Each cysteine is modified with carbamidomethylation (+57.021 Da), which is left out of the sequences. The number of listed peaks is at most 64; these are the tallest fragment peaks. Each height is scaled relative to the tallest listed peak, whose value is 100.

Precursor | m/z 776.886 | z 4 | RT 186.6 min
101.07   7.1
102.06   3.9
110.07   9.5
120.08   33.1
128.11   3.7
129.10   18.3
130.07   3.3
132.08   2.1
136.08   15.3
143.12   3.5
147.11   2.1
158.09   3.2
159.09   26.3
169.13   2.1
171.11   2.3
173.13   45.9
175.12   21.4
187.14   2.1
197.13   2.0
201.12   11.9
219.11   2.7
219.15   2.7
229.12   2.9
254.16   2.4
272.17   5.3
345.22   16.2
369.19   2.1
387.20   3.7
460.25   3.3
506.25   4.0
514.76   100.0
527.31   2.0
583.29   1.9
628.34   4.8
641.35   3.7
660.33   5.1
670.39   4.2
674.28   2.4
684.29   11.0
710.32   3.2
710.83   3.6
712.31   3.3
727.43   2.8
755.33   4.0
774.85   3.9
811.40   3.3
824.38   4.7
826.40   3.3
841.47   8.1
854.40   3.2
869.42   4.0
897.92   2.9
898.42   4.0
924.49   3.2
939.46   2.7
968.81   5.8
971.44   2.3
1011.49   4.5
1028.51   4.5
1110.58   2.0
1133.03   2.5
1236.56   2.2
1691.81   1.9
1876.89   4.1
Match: TVWIARNPPGFAFVEFEDPRDAEDAVR, probability 99%
Mods: none
Elemental formula: C141H206N38O42
Theoretical neutral mass: 3103.5152 Da
Source protein: Serine/arginine-rich splicing factor 7 (SRSF7, Q16629)
Residues the ladder does not order: T1-V2, I4-R6, P8-A12, F16-D18, P19-D21, A22-E23, A25-V26
Fragment assignments: 514.76 is y9^2; 173.13 is a2; 120.08 is Imm-F; 159.09 is Imm-W; 175.12 is y1; 345.22 is y3; 201.12 is b2; 684.29 is internal PRDAED; 841.47 is b7; 968.81 is y25^3; 660.33 is y6; 824.38 is y14^2; 1028.51 is y9; 506.25 is y9-NH3^2; 898.42 is y15^2 isotope; 774.85 is y13^2; 102.06 is Imm-E; 387.20 is b3; 710.83 is y12^2 isotope; 143.12 is internal AV-CO; 460.25 is y4; 158.09 is y1-NH3; 710.32 is y12^2; 229.12 is internal VE; 897.92 is y15^2; 727.43 is b6; 219.11 is internal FA; 254.16 is internal PR; 171.11 is internal AV; 369.19 is b3-H2O; 527.31 is internal WIAR

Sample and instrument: The specimen is from Homo sapiens. Sample details: material: peripheral blood mononuclear cells; treatment: inflammatory stimulation plus dexamethasone; extract: nuclear proteins; method: Q Exactive LC-MS/MS. The peptides come from proteins digested with trypsin. Precursors were fragmented using HCD.